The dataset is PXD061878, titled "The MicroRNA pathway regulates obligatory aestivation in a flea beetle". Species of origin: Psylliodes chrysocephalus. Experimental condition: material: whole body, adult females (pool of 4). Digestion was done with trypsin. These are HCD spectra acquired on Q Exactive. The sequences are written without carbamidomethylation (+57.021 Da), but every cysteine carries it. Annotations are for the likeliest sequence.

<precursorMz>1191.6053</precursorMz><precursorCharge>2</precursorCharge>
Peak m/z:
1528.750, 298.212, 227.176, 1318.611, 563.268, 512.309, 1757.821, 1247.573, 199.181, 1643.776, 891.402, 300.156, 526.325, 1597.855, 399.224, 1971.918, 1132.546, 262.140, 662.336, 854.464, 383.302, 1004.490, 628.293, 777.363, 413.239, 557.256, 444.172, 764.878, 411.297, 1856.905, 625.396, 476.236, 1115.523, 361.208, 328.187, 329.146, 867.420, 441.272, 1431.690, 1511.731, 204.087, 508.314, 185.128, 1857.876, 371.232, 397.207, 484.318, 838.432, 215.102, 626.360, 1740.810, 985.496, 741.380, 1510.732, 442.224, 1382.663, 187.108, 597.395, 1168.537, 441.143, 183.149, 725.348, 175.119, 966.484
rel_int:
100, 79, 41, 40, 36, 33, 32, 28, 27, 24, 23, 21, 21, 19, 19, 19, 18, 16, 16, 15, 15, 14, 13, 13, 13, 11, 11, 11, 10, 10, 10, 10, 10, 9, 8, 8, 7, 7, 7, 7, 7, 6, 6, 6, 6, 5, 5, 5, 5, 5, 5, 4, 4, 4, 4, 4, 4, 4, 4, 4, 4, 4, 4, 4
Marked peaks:
y2 +DK: 262.140
y3 +V: 361.208
y4 +D: 476.236
y5 +S: 563.268
y6 +V: 662.336
y7 +D: 777.363
y8 +N: 891.402
y9 +L: 1004.490
y10 +Q: 1132.546
y11 +D: 1247.573
y12 +A: 1318.611
y13 +I: 1431.690
y14 +P: 1528.750
y14^2+: 764.878
y15 +D: 1643.776
y16 +N: 1757.821
y18 +DV: 1971.918
b2 +LI: 227.176
b3 +A: 298.212
b4 +I: 411.297
b5 +D: 526.325
b6 +V: 625.396
b8 +ND: 854.464
y10-17: 1115.523
y14-18: 1510.732
y14-17: 1511.731
b5-18: 508.314
a2: 199.181
a4: 383.302
a6: 597.395
internal-IA: 185.128
internal-VS: 187.108
internal-DV: 215.102
internal-AID: 300.156
internal-IDV: 328.187
internal-DVN: 329.146
internal-DPIA: 397.207
internal-AIDV: 399.224
internal-IAID: 413.239
internal-DVND: 444.172
ID: LIAIDVNDPIADQLNDVSDVDK
How sure: firm, 99%
Modified residues: none; Share of listed intensity explained: 81%; Bonds covered: 19 of 21; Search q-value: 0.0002; Protein: Inorganic pyrophosphatase (PSYICH_LOCUS2874, A0A9P0CF18); Protein positions: 208-229; Species: Psylliodes chrysocephalus; Order not shown by the fragments: D21-K22